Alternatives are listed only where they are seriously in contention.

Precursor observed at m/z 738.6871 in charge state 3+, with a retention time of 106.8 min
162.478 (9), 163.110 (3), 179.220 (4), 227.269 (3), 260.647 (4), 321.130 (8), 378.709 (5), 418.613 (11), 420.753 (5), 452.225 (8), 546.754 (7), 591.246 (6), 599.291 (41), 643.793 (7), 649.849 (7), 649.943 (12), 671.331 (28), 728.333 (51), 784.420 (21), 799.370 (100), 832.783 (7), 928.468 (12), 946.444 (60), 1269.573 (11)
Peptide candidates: {"KDELNAISGPNEFAEFYNR": "90%"}
Monoisotopic mass: 2213.0389 Da | Mass error: +0.3 ppm | Intensity explained: 76% | Cleavages seen: 8 of 18 | Observed mass: 2213.039 Da | Order not fixed by the main ion series: K1-A6, S8-G9, P10-E12, Y17-R19
Fragment ions:
mz,ion
452.225,y3
599.291,y4
728.333,y5
799.370,y6
946.444,y7
643.793,y10^2
671.331,b6
784.420,b7
928.468,b9

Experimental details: Sample organism: Carassius carassius. Experimental condition: material: brain; extract: phosphopeptides (TiO2 enrichment). Cleavage enzyme: trypsin. Note that the instrument was Q Exactive.